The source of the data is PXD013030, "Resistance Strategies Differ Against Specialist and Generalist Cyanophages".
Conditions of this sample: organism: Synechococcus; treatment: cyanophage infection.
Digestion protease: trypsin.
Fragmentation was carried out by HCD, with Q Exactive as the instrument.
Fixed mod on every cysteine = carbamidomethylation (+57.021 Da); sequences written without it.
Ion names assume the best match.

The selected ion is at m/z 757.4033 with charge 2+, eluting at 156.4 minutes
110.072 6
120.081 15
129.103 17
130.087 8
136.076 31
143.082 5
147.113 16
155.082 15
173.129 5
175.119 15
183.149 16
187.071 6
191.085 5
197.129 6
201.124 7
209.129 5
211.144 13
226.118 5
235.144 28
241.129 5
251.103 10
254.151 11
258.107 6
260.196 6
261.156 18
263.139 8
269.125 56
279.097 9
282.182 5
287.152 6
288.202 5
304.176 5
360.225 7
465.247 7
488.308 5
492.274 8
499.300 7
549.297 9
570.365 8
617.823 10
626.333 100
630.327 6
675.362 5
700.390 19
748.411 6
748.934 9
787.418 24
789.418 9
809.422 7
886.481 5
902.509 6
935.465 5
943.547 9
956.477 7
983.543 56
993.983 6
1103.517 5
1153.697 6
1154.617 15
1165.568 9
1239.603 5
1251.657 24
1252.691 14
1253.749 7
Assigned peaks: 129.103 (y1-H2O); 130.087 (y1-NH3); 136.076 (immonium Y); 147.113 (y1); 155.082 (internal PG); 197.129 (internal VP); 235.144 (a2); 254.151 (internal VPG); 260.196 (y2); 263.139 (b2); 269.125 (internal PGN); 465.247 (internal PGNPV); 488.308 (y4); 492.274 (y9^2); 549.297 (y10^2); 617.823 (y12-NH3^2); 626.333 (y12^2); 700.390 (y6); 787.418 (y7); 886.481 (y8); 983.543 (y9); 1154.617 (y11); 1251.657 (y12)
Proposed sequence: YVPGNPVSPDDLLK
Match confidence: confident
Theoretical neutral mass: 1512.7824 Da | Share of listed intensity explained: 61% | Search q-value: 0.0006 | Neutral mass: 1512.792 Da | Residues whose order the peaks leave open: Y1-V2, P9-D10, D11-L12